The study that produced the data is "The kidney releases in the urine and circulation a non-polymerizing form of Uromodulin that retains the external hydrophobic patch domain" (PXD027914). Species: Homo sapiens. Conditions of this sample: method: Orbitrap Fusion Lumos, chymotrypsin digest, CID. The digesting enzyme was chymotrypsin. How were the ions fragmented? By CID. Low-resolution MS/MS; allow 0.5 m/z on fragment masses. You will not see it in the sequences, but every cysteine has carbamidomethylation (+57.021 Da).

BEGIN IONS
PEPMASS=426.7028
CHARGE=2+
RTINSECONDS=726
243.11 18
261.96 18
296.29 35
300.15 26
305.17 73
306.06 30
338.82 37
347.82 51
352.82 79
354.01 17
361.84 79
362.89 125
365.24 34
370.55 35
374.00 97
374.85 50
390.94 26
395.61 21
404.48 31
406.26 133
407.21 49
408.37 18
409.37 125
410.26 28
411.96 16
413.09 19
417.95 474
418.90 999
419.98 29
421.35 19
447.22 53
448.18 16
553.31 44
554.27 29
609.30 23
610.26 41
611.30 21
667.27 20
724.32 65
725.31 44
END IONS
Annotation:
* 406.26 = y4
* 553.31 = y5 +F
* 610.26 = y6 +G
* 724.32 = y8 +GG
* 362.89 = y8++
* 243.11 = b4
* 300.15 = b5 +G
* 447.22 = b6 +F
* 374.00 = b9++ +GSR
* 417.95 = prec-H2O++
* 407.21 = y4 13C
* 448.18 = b6 13C
* 611.30 = y6 13C
Candidate: GAGGGFGSRS
Confidence: 99%
Runners-up: none
PTMs: none
Calculated monoisotopic mass: 851.3886 Da
Backbone bonds with an ion: 5 of 9
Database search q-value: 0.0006
Protein: Keratin, type II cytoskeletal 1 (KRT1, P04264)
Protein positions: 57-66
Species: Homo sapiens
Observed mass: 851.391 Da
Peptide ends: one end was not made by the enzyme